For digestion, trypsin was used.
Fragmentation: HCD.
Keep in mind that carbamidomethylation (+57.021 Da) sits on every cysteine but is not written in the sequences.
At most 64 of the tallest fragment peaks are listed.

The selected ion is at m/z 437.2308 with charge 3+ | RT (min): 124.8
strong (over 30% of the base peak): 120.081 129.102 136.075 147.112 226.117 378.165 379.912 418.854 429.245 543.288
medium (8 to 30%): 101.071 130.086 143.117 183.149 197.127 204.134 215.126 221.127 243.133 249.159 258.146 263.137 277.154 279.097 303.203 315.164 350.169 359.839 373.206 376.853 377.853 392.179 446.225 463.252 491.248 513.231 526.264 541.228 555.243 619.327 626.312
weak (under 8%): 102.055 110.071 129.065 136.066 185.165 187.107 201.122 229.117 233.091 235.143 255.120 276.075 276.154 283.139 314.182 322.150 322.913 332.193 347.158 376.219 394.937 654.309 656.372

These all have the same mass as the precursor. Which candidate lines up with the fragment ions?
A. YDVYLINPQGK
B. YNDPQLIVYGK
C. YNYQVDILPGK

A fits best. The number of matched b and y ions is 11 for A, 2 for B and 2 for C.

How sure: 99%
Assignments: 101.071 [imm(Q)] | 129.102 [y1-H2O] | 130.086 [y1-NH3] | 136.075 [imm(Y)] | 147.112 [y1] | 187.107 [y2-NH3] | 204.134 [y2] | 215.126 [y4(2+)] | 226.117 [int(PQ)] | 235.143 [int(VY-CO)] | 249.159 [int(YL-CO)] | 263.137 [int(VY)] | 277.154 [int(YL)] | 279.097 [b2] | 283.139 [int(PQG)] | 314.182 [y3-H2O] | 315.164 [y3-NH3] | 332.193 [y3] | 350.169 [a3] | 376.219 [int(VYL)] | 378.165 [b3] | 429.245 [y4] | 491.248 [int(DVYL)] | 513.231 [a4] | 526.264 [y5-NH3] | 541.228 [b4] | 543.288 [y5] | 626.312 [a5] | 654.309 [b5] | 656.372 [y6]